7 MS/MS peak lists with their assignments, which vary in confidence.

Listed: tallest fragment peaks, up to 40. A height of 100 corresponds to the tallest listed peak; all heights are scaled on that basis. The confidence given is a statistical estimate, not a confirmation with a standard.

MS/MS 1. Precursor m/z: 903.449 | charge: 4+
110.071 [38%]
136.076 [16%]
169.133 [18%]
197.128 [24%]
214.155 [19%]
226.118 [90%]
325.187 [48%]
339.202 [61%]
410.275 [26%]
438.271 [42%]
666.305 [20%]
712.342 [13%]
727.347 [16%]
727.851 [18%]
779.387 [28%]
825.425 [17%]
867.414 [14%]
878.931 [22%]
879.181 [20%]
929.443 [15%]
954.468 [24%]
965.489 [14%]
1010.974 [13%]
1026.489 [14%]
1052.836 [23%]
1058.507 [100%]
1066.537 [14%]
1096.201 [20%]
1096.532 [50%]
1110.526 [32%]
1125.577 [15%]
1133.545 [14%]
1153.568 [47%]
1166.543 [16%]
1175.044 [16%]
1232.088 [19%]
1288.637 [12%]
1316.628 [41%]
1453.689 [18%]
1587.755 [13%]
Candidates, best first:
- VPQIPFGSSVHIEPYTELYHYSTSVITS(fo)SSTR (10%)
- VPQIPFGSSVHIEPYTELYHYSTSVITSS(fo)STR (10%)
- VPQIPFGSSVHIEPYTELYHYSTSVITSSS(fo)TR (10%)
- VPQIPFGSSVHIEPYTELYHYSTSVIT(fo)SSSTR (5%)
The fragments leave the site open.
Fragment annotation, assuming the first:
110.071 [38%] <immonium H>
136.076 [16%] <immonium Y>
169.133 [18%] <a2>
197.128 [24%] <b2>
214.155 [19%] <none>
226.118 [90%] <int PQ>
325.187 [48%] <b3>
339.202 [61%] <int PQI>
410.275 [26%] <a4>
438.271 [42%] <b4>
666.305 [20%] <y6>
712.342 [13%] <none>
727.347 [16%] <y13^2>
727.851 [18%] <y13^2 13C>
779.387 [28%] <y7>
825.425 [17%] <none>
867.414 [14%] <none>
878.931 [22%] <none>
879.181 [20%] <none>
929.443 [15%] <none>
954.468 [24%] <none>
965.489 [14%] <y9>
1010.974 [13%] <none>
1026.489 [14%] <none>
1052.836 [23%] <none>
1058.507 [100%] <y28^3>
1066.537 [14%] <y10>
1096.201 [20%] <y29^3>
1096.532 [50%] <y29^3 13C>
1110.526 [32%] <y19^2>
1125.577 [15%] <none>
1133.545 [14%] <none>
1153.568 [47%] <y11>
1166.543 [16%] <y20-NH3^2>
1175.044 [16%] <y20^2>
1232.088 [19%] <none>
1288.637 [12%] <none>
1316.628 [41%] <y12>
1453.689 [18%] <y13>
1587.755 [13%] <none>

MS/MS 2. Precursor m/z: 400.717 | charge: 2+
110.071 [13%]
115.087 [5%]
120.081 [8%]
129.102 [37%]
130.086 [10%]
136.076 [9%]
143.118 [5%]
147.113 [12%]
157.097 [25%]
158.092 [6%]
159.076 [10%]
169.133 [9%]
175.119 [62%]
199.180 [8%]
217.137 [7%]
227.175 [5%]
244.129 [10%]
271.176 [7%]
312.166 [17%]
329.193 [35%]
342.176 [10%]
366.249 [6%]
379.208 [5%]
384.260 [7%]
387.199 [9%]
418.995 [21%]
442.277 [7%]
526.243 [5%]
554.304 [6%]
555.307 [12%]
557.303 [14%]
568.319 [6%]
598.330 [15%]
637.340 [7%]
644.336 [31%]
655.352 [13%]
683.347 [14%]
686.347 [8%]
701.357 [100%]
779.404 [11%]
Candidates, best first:
- VGSS(fo)LPGR (90%)
Fragment annotation:
110.071 [13%] <none>
115.087 [5%] <none>
120.081 [8%] <none>
129.102 [37%] <a2>
130.086 [10%] <none>
136.076 [9%] <none>
143.118 [5%] <none>
147.113 [12%] <none>
157.097 [25%] <b2>
158.092 [6%] <y1-NH3>
159.076 [10%] <none>
169.133 [9%] <none>
175.119 [62%] <y1>
199.180 [8%] <none>
217.137 [7%] <none>
227.175 [5%] <none>
244.129 [10%] <b3>
271.176 [7%] <none>
312.166 [17%] <y3-NH3>
329.193 [35%] <y3>
342.176 [10%] <y7-H2O^2>
366.249 [6%] <none>
379.208 [5%] <none>
384.260 [7%] <none>
387.199 [9%] <none>
418.995 [21%] <none>
442.277 [7%] <y4>
526.243 [5%] <none>
554.304 [6%] <none>
555.307 [12%] <none>
557.303 [14%] <y5>
568.319 [6%] <none>
598.330 [15%] <none>
637.340 [7%] <none>
644.336 [31%] <y6>
655.352 [13%] <none>
683.347 [14%] <y7-H2O>
686.347 [8%] <none>
701.357 [100%] <y7>
779.404 [11%] <none>

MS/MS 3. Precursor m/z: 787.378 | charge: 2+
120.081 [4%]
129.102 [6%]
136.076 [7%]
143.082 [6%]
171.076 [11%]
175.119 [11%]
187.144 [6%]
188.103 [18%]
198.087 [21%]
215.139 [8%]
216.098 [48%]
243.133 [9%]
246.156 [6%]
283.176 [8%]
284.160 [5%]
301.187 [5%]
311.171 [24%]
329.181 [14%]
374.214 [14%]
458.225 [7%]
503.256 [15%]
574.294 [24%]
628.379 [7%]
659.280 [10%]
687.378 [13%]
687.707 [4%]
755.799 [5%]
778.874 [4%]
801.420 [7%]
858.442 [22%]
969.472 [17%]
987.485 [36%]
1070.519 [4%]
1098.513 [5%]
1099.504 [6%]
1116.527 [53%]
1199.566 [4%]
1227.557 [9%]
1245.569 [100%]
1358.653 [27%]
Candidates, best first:
- NTIEET(fo)GNLAEQAR (90%)
Fragment annotation:
120.081 [4%] <none>
129.102 [6%] <none>
136.076 [7%] <none>
143.082 [6%] <none>
171.076 [11%] <none>
175.119 [11%] <y1>
187.144 [6%] <int TI-CO>
188.103 [18%] <a2>
198.087 [21%] <b2-H2O>
215.139 [8%] <int TI>
216.098 [48%] <b2>
243.133 [9%] <int IE>
246.156 [6%] <y2>
283.176 [8%] <none>
284.160 [5%] <none>
301.187 [5%] <a3>
311.171 [24%] <b3-H2O>
329.181 [14%] <b3>
374.214 [14%] <y3>
458.225 [7%] <b4>
503.256 [15%] <y4>
574.294 [24%] <y5>
628.379 [7%] <none>
659.280 [10%] <none>
687.378 [13%] <y6>
687.707 [4%] <none>
755.799 [5%] <none>
778.874 [4%] <none>
801.420 [7%] <y7>
858.442 [22%] <y8>
969.472 [17%] <y9-H2O>
987.485 [36%] <y9>
1070.519 [4%] <none>
1098.513 [5%] <y10-H2O>
1099.504 [6%] <y10-NH3>
1116.527 [53%] <y10>
1199.566 [4%] <none>
1227.557 [9%] <y11-H2O>
1245.569 [100%] <y11>
1358.653 [27%] <y12>

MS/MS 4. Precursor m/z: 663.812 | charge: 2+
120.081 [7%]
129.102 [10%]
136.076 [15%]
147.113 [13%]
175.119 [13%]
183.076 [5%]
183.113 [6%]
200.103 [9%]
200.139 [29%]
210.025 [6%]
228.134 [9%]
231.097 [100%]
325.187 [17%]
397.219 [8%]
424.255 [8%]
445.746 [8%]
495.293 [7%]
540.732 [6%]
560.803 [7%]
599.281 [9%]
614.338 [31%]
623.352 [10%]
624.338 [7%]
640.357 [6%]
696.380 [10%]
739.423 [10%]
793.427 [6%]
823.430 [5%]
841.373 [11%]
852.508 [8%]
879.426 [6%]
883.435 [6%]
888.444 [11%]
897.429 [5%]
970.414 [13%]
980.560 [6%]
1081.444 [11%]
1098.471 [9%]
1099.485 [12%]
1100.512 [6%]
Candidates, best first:
- AQPVQVAEGSEPD (80%)
Fragment annotation:
120.081 [7%] <none>
129.102 [10%] <none>
136.076 [15%] <none>
147.113 [13%] <none>
175.119 [13%] <none>
183.076 [5%] <b2-NH3>
183.113 [6%] <none>
200.103 [9%] <b2>
200.139 [29%] <none>
210.025 [6%] <none>
228.134 [9%] <none>
231.097 [100%] <y2>
325.187 [17%] <int QPV>
397.219 [8%] <none>
424.255 [8%] <int PVQV>
445.746 [8%] <none>
495.293 [7%] <int PVQVA>
540.732 [6%] <none>
560.803 [7%] <none>
599.281 [9%] <none>
614.338 [31%] <none>
623.352 [10%] <b6>
624.338 [7%] <int PVQVAE>
640.357 [6%] <none>
696.380 [10%] <none>
739.423 [10%] <none>
793.427 [6%] <none>
823.430 [5%] <b8>
841.373 [11%] <none>
852.508 [8%] <none>
879.426 [6%] <none>
883.435 [6%] <none>
888.444 [11%] <none>
897.429 [5%] <none>
970.414 [13%] <none>
980.560 [6%] <none>
1081.444 [11%] <none>
1098.471 [9%] <none>
1099.485 [12%] <none>
1100.512 [6%] <none>

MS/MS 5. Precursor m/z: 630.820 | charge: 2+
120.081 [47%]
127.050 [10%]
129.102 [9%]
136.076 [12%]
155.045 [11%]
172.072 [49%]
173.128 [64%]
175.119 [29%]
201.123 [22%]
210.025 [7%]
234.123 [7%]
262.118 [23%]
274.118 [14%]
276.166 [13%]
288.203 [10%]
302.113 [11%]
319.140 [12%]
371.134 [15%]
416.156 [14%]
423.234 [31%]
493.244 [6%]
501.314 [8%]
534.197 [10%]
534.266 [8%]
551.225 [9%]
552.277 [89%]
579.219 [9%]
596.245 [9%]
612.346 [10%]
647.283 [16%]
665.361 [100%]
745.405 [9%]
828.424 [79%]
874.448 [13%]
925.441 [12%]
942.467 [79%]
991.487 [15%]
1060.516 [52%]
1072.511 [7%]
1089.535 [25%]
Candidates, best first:
- SLGEEIQES(fo)LK (35%)
Fragment annotation:
120.081 [47%] <none>
127.050 [10%] <none>
129.102 [9%] <y1-H2O>
136.076 [12%] <none>
155.045 [11%] <none>
172.072 [49%] <none>
173.128 [64%] <a2>
175.119 [29%] <none>
201.123 [22%] <b2>
210.025 [7%] <none>
234.123 [7%] <none>
262.118 [23%] <none>
274.118 [14%] <none>
276.166 [13%] <none>
288.203 [10%] <none>
302.113 [11%] <none>
319.140 [12%] <none>
371.134 [15%] <none>
416.156 [14%] <none>
423.234 [31%] <none>
493.244 [6%] <y8-H2O^2>
501.314 [8%] <none>
534.197 [10%] <none>
534.266 [8%] <none>
551.225 [9%] <none>
552.277 [89%] <none>
579.219 [9%] <none>
596.245 [9%] <none>
612.346 [10%] <none>
647.283 [16%] <none>
665.361 [100%] <none>
745.405 [9%] <y6>
828.424 [79%] <none>
874.448 [13%] <y7>
925.441 [12%] <none>
942.467 [79%] <none>
991.487 [15%] <none>
1060.516 [52%] <y9>
1072.511 [7%] <none>
1089.535 [25%] <none>

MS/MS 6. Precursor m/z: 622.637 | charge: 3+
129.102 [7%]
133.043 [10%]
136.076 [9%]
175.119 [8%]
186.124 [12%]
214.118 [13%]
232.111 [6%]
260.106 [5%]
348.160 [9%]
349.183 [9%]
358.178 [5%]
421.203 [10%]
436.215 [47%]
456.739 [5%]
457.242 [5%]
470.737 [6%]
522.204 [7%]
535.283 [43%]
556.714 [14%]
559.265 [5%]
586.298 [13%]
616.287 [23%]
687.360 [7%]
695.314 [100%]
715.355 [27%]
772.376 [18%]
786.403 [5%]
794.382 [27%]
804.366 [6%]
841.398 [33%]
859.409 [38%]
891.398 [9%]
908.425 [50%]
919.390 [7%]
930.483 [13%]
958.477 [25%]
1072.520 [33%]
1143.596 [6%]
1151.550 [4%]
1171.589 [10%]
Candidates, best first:
- RLC(cam)EGVGSVNVC(cam)VSSSR (99%)
Fragment annotation:
129.102 [7%] <none>
133.043 [10%] <immonium C(cam)>
136.076 [9%] <none>
175.119 [8%] <y1>
186.124 [12%] <int VN-CO>
214.118 [13%] <int VN>
232.111 [6%] <int VC(cam)-CO>
260.106 [5%] <int VC(cam)>
348.160 [9%] <y6^2>
349.183 [9%] <y3>
358.178 [5%] <b6^2>
421.203 [10%] <b8-H2O^2>
436.215 [47%] <y4>
456.739 [5%] <none>
457.242 [5%] <none>
470.737 [6%] <b9-H2O^2>
522.204 [7%] <none>
535.283 [43%] <y5>
556.714 [14%] <none>
559.265 [5%] <b4>
586.298 [13%] <b11^2>
616.287 [23%] <b5>
687.360 [7%] <a6>
695.314 [100%] <y6>
715.355 [27%] <b6>
772.376 [18%] <b7>
786.403 [5%] <none>
794.382 [27%] <y7>
804.366 [6%] <none>
841.398 [33%] <b8-H2O>
859.409 [38%] <b8>
891.398 [9%] <y8-NH3>
908.425 [50%] <y8>
919.390 [7%] <none>
930.483 [13%] <a9>
958.477 [25%] <b9>
1072.520 [33%] <b10>
1143.596 [6%] <a11>
1151.550 [4%] <y11>
1171.589 [10%] <b11>

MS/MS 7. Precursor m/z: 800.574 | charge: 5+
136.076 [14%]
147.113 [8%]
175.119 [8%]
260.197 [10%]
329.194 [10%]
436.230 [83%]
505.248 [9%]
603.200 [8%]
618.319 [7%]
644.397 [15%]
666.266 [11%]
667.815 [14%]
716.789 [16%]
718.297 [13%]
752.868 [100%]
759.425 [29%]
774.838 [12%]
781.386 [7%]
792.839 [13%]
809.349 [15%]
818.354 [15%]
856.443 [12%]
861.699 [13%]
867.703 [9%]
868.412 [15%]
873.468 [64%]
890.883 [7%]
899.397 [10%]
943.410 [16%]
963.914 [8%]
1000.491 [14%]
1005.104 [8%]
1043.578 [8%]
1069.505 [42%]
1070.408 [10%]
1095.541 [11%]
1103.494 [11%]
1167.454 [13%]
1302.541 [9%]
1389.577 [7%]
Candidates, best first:
- AGSYTSQHSYHSELSYQESFHSSINQGLNN(deam)GDLVLK (90%)
Fragment annotation:
136.076 [14%] <immonium Y>
147.113 [8%] <y1>
175.119 [8%] <none>
260.197 [10%] <y2>
329.194 [10%] <none>
436.230 [83%] <none>
505.248 [9%] <none>
603.200 [8%] <none>
618.319 [7%] <none>
644.397 [15%] <y6>
666.266 [11%] <none>
667.815 [14%] <none>
716.789 [16%] <none>
718.297 [13%] <b13^2>
752.868 [100%] <none>
759.425 [29%] <y7>
774.838 [12%] <b14^2>
781.386 [7%] <none>
792.839 [13%] <none>
809.349 [15%] <b15-H2O^2>
818.354 [15%] <b15^2>
856.443 [12%] <y8-NH3>
861.699 [13%] <none>
867.703 [9%] <b23^3>
868.412 [15%] <none>
873.468 [64%] <y8>
890.883 [7%] <b16-H2O^2>
899.397 [10%] <none>
943.410 [16%] <b25^3>
963.914 [8%] <b17^2>
1000.491 [14%] <none>
1005.104 [8%] <b27^3>
1043.578 [8%] <y10>
1069.505 [42%] <none>
1070.408 [10%] <none>
1095.541 [11%] <none>
1103.494 [11%] <none>
1167.454 [13%] <none>
1302.541 [9%] <none>
1389.577 [7%] <none>

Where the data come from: Sample from Homo sapiens. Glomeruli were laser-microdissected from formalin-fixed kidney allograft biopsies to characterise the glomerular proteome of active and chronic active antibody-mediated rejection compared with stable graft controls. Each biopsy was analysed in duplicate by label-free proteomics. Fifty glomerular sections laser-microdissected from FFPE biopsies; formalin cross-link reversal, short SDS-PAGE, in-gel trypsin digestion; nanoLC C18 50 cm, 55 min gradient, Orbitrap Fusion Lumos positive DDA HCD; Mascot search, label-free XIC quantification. Protease for the digest: trypsin. Which instrument? Orbitrap Fusion Lumos.